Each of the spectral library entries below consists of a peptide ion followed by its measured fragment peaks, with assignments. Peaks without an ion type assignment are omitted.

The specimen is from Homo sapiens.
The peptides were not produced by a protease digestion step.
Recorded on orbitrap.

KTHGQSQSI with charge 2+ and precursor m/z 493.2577
(84.045 181) immonium Q-NH3;(84.081 348) immonium K-NH3
(86.097 797) immonium L/I;(101.072 202) immonium Q
(110.072 156) immonium H;(132.102 648) y1
(186.088 86) int(GQ);(195.088 75) int(HG)
(198.088 51) int(QS-H2O);(201.124 138) y2-H2O
(216.098 271) int(QS);(219.135 999) y2
(230.150 91) b2;(239.114 50) int(TH)
(303.130 74) int(SQS);(320.166 152) b6 2+
(323.146 66) int(HGQ);(349.198 69) b3-H2O
(367.215 170) b3;(375.190 185) b7-H2O 2+
(375.683 254) b7-NH3 2+;(417.199 67) y4-NH3
(484.249 128) p-H2O 2+;(484.745 210) p-NH3 2+
(534.280 55) b5-H2O;(535.268 75) b5-NH3
(552.292 231) b5;(621.313 293) b6-H2O
(639.325 177) b6;(749.373 103) b7-H2O
(750.357 106) b7-NH3;(756.364 69) y7
(767.380 983) b7;(836.403 559) b8-H2O
(837.391 320) b8-NH3;(854.412 878) b8
(985.509 553) p
Reliability: firm

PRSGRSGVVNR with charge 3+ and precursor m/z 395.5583
(112.087 16) immonium R-NH3;(175.119 37) y1
(363.209 10) y10 3+;(388.233 36) y3
(389.556 14) p-H2O 3+;(448.758 16) b9 2+
(544.321 14) y5;(554.316 18) b5
(631.357 14) y6;(681.348 24) b7-NH3
(797.437 20) b8;(931.507 69) y9
(1010.544 49) b10;(1070.585 65) y10-NH3
(1184.662 999) p
Reliability: firm

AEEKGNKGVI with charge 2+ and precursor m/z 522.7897
(84.045 45) immonium E-H2O;(84.081 109) immonium K-NH3
(86.097 146) immonium L/I;(102.056 75) immonium E
(132.103 131) y1;(173.093 297) a2
(201.088 339) b2;(231.170 57) y2
(300.167 18) int(KGN);(358.230 23) y7 2+
(379.198 27) b7 2+;(416.291 20) y4
(428.265 56) int(KGNK);(587.350 137) y6
(629.292 27) b6;(715.448 101) y7
(757.385 56) b7;(796.399 235) b8-H2O
(814.401 208) b8;(826.491 222) y8-H2O
(844.488 214) y8;(885.481 614) a9
(913.471 277) b9;(955.524 68) y9-H2O
(973.542 34) y9;(1044.573 999) p
Reliability: firm

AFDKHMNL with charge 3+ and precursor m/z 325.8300
(86.097 999) immonium L/I;(87.056 70) immonium N
(104.054 262) immonium M;(110.072 74) immonium H
(120.081 706) immonium F;(132.102 97) y1
(191.118 397) a2;(219.113 56) b2
(229.120 16) y2-NH3;(235.108 25) int(FD-CO)
(246.091 25) int(MN);(263.104 36) int(FD)
(269.108 31) int(HM);(381.189 30) int(DKH)
(383.151 50) int(HMN);(444.208 15) y7-NH3 2+
(452.723 34) y7 2+;(512.230 77) int(DKHM)
(528.256 27) int(FDKH);(581.283 187) b5-H2O
(599.297 54) b5;(730.339 32) b6
(757.368 30) y6
Reliability: firm